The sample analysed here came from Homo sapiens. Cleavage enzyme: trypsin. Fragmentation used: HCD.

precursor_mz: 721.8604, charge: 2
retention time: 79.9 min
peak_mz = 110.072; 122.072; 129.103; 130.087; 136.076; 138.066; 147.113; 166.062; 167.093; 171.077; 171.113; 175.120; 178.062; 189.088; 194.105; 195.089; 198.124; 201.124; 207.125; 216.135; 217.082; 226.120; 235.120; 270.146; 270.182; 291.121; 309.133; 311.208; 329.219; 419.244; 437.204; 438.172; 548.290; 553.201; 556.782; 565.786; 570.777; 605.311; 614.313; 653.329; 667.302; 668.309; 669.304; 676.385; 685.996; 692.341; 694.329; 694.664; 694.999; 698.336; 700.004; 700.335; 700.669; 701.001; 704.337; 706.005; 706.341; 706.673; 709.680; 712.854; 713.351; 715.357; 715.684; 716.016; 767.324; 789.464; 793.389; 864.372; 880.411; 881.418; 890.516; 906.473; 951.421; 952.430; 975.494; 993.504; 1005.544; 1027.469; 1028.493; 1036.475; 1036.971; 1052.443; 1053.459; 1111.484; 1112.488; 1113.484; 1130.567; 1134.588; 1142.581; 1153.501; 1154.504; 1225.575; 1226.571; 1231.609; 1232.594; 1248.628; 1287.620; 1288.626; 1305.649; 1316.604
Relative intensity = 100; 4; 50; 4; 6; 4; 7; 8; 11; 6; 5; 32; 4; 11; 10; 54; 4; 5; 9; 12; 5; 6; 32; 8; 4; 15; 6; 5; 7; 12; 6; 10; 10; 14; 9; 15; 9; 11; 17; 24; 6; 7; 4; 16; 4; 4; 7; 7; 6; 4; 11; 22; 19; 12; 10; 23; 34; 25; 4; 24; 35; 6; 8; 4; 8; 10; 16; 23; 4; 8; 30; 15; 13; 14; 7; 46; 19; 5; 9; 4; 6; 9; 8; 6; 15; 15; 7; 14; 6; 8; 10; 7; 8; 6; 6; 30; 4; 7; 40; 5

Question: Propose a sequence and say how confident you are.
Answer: HGNEDTIKEMLR (prob. 0.99)

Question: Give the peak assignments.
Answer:
ion	m/z
y(1)	175.120
y(3)	419.244
y(4)	548.290
y(5)	676.385
y(6)	789.464
y(7)	890.516
y(8)	1005.544
y(9)	1134.588
y(10)	1248.628
y(11)	1305.649
y(11)^2	653.329
b(2)	195.089
b(3)	309.133
b(4)	438.172
b(5)	553.201
y(10)-17	1231.609
y(11)-17	1288.626
b(3)-18	291.121
a(2)	167.093
precursor-18^2	712.854
precursor-17^2	713.351
internal DT-28	189.088
internal DT	217.082
imm. H	110.072

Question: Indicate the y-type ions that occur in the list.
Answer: y1, y3, y4, y5, y6, y7, y8, y9, y10 and y11.